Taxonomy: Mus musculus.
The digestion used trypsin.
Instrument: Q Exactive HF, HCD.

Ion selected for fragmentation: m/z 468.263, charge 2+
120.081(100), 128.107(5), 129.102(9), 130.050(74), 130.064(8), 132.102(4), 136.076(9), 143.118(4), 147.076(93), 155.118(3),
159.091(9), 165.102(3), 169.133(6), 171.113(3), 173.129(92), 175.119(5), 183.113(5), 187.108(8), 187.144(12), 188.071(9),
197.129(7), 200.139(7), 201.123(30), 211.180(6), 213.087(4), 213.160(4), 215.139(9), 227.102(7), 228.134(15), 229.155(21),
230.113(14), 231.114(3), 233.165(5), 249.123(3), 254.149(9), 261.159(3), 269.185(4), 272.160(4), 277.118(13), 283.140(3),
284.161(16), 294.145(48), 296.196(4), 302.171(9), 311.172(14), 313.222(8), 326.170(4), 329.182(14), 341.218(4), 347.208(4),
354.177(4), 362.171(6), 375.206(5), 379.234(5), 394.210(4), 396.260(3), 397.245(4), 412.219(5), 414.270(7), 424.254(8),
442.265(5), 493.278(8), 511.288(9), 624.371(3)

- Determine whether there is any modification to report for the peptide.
  The answer is no.

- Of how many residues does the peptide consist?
  Its length is 9 residues.

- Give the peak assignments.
  147.076 [y1 +Q] | 294.145 [y2 +F] | 201.123 [b2 +TV] | 302.171 [b3 +T] | 130.050 [y1-NH3] | 277.118 [y2-NH3] | 183.113 [b2-H2O] | 284.161 [b3-H2O] | 397.245 [b4-H2O] | 511.288 [b6-H2O] | 624.371 [b7-H2O] | 173.129 [a2] | 143.118 [int(LG-CO)] | 171.113 [int(LG)] | 187.144 [int(TL-CO)] | 197.129 [int(TL-H2O)] | 215.139 [int(TL)] | 228.134 [int(LGG)] | 233.165 [int(IF-CO)] | 254.149 [int(TLG-H2O)] | 261.159 [int(IF)] | 272.160 [int(TLG)] | 329.182 [int(TLGG)] | 341.218 [int(LGGI)] | 375.206 [int(GGIF)] | 120.081 [imm. F]

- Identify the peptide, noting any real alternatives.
  1. TVTLGGIFQ (confidence 95%)

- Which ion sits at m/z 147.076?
  m/z 147.076 is labelled y1, which refers to the last residue (Q), charge 1+.